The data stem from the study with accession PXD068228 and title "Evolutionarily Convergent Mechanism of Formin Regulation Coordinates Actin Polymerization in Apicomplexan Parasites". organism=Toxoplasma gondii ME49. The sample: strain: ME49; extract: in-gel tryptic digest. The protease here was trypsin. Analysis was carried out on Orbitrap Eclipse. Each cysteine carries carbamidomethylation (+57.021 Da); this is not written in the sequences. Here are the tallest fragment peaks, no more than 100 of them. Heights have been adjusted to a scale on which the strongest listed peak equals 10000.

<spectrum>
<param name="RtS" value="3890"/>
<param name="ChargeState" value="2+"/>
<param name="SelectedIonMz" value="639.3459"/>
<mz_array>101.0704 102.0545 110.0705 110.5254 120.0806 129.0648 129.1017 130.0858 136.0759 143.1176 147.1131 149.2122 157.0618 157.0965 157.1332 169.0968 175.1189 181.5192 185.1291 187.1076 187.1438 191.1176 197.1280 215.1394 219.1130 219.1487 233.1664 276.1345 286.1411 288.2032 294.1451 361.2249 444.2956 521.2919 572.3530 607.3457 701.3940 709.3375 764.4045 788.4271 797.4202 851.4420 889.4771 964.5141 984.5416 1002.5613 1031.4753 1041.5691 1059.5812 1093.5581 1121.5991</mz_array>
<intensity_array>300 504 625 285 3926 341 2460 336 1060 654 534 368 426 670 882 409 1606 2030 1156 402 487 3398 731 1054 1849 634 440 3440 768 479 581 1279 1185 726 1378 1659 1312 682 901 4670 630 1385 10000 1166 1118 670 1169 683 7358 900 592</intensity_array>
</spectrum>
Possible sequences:
1. AFGLTSEQGVLR (prob. 0.99)
Elemental formula: C56H92N16O18
Mass error: -0.2 ppm
Explained intensity: 69%
Neutral mass: 1276.677 Da
Labelled peaks:
  101.0704 immonium Q
  102.0545 immonium E
  120.0806 immonium F
  129.1017 int. GV-CO
  157.0965 int. GV
  175.1189 y1
  187.1438 int. LT-CO
  191.1176 a2
  197.1280 int. LT-H2O
  215.1394 int. LT
  219.1130 b2
  276.1345 b3
  288.2032 y2
  444.2956 y4
  521.2919 y10-H2O^2
  572.3530 y5
  701.3940 y6
  788.4271 y7
  889.4771 y8
  984.5416 y9-H2O
  1002.5613 y9
  1041.5691 y10-H2O
  1059.5812 y10